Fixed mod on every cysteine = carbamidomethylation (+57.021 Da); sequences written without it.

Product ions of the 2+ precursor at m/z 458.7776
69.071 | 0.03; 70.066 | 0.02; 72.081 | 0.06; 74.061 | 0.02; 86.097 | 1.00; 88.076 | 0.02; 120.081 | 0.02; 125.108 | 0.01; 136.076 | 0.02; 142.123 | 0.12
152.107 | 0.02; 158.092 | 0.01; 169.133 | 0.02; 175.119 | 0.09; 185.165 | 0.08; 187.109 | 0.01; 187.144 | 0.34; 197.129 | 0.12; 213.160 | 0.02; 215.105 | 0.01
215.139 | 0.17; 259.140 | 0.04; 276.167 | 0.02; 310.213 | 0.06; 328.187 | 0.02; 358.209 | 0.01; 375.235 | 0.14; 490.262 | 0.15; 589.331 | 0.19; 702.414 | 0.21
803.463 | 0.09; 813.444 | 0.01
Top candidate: ITLVDVTR - very strong
Elemental formula: C40H73N11O13
Mass error: +1.9 ppm
Bonds covered: 7 of 7
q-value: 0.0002
Observed mass: 915.541 Da
Peak annotations:
69.071 | 0.03 = unknown; 70.066 | 0.02 = unknown; 72.081 | 0.06 = imm(V); 74.061 | 0.02 = imm(T); 86.097 | 1.00 = imm(L/I); 88.076 | 0.02 = unknown; 120.081 | 0.02 = unknown; 125.108 | 0.01 = unknown; 136.076 | 0.02 = unknown; 142.123 | 0.12 = unknown
152.107 | 0.02 = unknown; 158.092 | 0.01 = y1-NH3; 169.133 | 0.02 = unknown; 175.119 | 0.09 = y1; 185.165 | 0.08 = int. LV-CO; 187.109 | 0.01 = int. VD-CO; 187.144 | 0.34 = a2; 197.129 | 0.12 = b2-H2O; 213.160 | 0.02 = int. LV; 215.105 | 0.01 = int. VD
215.139 | 0.17 = b2; 259.140 | 0.04 = y2-NH3; 276.167 | 0.02 = y2; 310.213 | 0.06 = b3-H2O; 328.187 | 0.02 = int. LVD; 358.209 | 0.01 = y3-NH3; 375.235 | 0.14 = y3; 490.262 | 0.15 = y4; 589.331 | 0.19 = y5; 702.414 | 0.21 = y6
803.463 | 0.09 = y7; 813.444 | 0.01 = unknown

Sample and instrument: The origin of the sample is Sus scrofa domesticus. The proteins had been digested by trypsin. Which instrument and fragmentation? Q Exactive HF and HCD.